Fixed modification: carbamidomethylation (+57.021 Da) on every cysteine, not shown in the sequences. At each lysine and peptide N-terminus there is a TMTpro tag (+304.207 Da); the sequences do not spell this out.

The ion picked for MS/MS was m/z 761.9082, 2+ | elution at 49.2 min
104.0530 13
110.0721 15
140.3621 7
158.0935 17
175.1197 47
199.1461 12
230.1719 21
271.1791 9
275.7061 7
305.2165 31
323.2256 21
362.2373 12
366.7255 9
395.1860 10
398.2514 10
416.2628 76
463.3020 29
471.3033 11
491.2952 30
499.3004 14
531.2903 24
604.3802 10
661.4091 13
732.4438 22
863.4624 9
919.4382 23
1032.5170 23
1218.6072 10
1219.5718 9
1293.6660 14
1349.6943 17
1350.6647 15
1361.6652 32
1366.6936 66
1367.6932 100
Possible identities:
1. WIGAMEDQLR, probability 0.99
Bonds covered: 6 of 9
Measured neutral mass: 1521.802 Da
Stretches of unproven order: G3-A4, M5-E6, Q8-L9
What each peak is:
y3: 416.2628
y1: 175.1197
tag ion: 305.2165
b1: 491.2952
a1: 463.3020
y4: 531.2903
y8: 919.4382
y9: 1032.5170
b4: 732.4438
y1-NH3: 158.0935
imm(M): 104.0530
b2: 604.3802
y3-H2O: 398.2514
y2-NH3: 271.1791

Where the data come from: Organism(s): Mus musculus. The sample: material: medial prefrontal cortex. The peptides result from digestion with trypsin. What were the spectra measured on? Orbitrap Fusion Lumos.